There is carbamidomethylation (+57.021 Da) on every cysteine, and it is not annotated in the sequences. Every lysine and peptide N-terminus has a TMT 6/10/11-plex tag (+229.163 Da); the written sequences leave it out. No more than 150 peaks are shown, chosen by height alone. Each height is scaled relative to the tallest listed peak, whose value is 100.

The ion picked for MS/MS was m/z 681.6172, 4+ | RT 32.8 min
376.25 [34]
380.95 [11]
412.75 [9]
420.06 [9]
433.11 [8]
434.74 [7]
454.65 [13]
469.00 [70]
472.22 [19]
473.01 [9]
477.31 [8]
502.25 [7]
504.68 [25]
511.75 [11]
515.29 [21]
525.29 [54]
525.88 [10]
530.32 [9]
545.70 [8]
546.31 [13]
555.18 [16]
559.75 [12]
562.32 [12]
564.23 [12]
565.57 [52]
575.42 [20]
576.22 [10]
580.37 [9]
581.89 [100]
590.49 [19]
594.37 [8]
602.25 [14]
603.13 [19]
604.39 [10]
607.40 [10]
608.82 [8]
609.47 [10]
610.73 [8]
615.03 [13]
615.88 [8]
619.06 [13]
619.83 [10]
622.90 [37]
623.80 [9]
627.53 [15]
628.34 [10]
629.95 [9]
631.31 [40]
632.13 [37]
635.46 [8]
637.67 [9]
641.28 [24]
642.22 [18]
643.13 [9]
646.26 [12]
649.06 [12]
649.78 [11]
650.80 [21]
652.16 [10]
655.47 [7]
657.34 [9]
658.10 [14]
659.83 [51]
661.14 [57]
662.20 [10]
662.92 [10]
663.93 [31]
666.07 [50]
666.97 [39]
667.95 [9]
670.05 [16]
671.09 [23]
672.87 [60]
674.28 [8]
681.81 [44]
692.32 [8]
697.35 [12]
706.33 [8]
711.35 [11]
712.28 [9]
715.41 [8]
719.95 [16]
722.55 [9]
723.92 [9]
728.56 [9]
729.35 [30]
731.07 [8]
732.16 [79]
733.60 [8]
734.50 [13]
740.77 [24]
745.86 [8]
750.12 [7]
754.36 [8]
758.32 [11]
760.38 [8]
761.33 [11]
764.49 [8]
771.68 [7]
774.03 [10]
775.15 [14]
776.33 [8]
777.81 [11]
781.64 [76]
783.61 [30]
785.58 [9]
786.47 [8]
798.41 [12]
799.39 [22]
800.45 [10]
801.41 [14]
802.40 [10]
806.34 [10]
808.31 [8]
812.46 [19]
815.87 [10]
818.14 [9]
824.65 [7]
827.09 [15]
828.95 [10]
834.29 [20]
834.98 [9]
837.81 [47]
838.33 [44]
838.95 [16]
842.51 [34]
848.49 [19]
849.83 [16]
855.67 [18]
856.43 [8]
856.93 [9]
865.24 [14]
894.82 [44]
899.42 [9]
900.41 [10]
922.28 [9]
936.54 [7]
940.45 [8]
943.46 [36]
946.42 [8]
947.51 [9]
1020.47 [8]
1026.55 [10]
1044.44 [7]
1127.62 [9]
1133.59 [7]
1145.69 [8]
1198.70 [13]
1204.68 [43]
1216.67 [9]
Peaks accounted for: b9^2 581.89, y12^2 or y19^3 732.16, y13^2 781.64, b7^2 469.00, b8^2 525.29, y9^2 565.57, y14^2 837.81, y15^2 894.82, b10^2 631.31, y1 376.25, b21^3 783.61, y3 641.28, b6 799.39, b6 isotope 800.45, b3 530.32, y4 754.36, y17^2 1020.47, a3 502.25, b7 936.54, y6^2 434.74
Candidate sequences:
#1 TAQPGDHILVMSN[Deamidated]GGFGGIHQK (prob. 65%)
#2 TAQPGDHILVMSNGGFGGIHQ[Deamidated]K (prob. 10%)
Precursor neutral mass: 2722.440 Da

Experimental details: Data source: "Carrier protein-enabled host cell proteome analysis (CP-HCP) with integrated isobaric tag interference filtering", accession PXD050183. The sample material stems from Escherichia coli. Sample details: strain: DH5-alpha; material: cell lysate digest; medium: LB broth. Peptides were produced with trypsin as the protease. These are CID spectra acquired on Orbitrap Fusion. Fragment masses are of low resolution, good to about 0.5 m/z.